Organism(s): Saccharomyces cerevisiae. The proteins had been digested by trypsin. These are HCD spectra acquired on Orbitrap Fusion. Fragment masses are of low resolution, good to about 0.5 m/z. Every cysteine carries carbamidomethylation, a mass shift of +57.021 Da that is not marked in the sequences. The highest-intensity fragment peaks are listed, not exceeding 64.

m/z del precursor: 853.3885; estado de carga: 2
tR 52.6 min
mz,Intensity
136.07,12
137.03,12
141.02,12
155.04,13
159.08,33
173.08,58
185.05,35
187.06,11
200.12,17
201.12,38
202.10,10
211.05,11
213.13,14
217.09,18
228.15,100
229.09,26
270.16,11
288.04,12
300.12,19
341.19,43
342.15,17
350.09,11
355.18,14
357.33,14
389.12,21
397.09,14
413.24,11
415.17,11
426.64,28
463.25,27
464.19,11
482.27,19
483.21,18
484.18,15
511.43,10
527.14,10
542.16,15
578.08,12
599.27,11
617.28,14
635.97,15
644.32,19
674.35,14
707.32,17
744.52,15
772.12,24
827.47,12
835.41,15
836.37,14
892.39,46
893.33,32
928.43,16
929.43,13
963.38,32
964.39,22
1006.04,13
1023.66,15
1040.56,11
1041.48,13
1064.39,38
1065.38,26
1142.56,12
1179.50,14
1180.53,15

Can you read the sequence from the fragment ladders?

Taking the precursor at m/z 853.3885 with its charge of 2+, we get a neutral mass of 1704.762 Da.

y series, C-terminal end first, starting from the mass of water plus a proton (19.018):
y ion 185.05: +166.03 = unidentified residues
y ion 300.12: +115.07 = D
y ion 463.25: +163.13 = Y
y ion 707.32: +244.07 = tentatively D + E, or F + P, or L/I + M, or M(+15.99) + P, order unknown
y ion 835.41: +128.09 = K/Q
y ion 892.39: +56.98 = G
y ion 963.38: +70.99 = A
y ion 1064.39: +101.01 = T
y ion 1179.50: +115.11 = D
From: last y ion; to: whole peptide (MH+); difference: 526.27 = unidentified residues

Take a proton (1.007) as the start and read the b series from the N-terminus:
b2 228.15: +227.14 = tentatively A + R, or K/Q + V, or L/I + N, order unknown
b3 341.19: +113.04 = L/I
b4 527.14: +185.95 = W

What the steps support is [227.14 Da]LWDTAG(K/Q)[244.07 Da]YD[166.03 Da]; they leave the rest open. Any L could be I.

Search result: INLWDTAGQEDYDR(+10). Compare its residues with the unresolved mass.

Gap 227.14 -> IN (227.127)
Gap 244.07 -> ED (244.070)
Gap 166.03 -> R(+10) (166.109)
Whole peptide: calculated 1704.762 Da, measured 1704.762.

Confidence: 99%
Annotation:
136.07 Y immonium
159.08 W immonium
185.05 y1
200.12 a2
211.05 b2-NH3
228.15 b2
300.12 y2
341.19 b3
463.25 y3
464.19 y3 M+1
482.27 y8^2
527.14 b4
707.32 y5
835.41 y6
892.39 y7
893.33 y7 M+1
963.38 y8
964.39 y8 M+1
1064.39 y9
1065.38 y9 M+1
1179.50 y10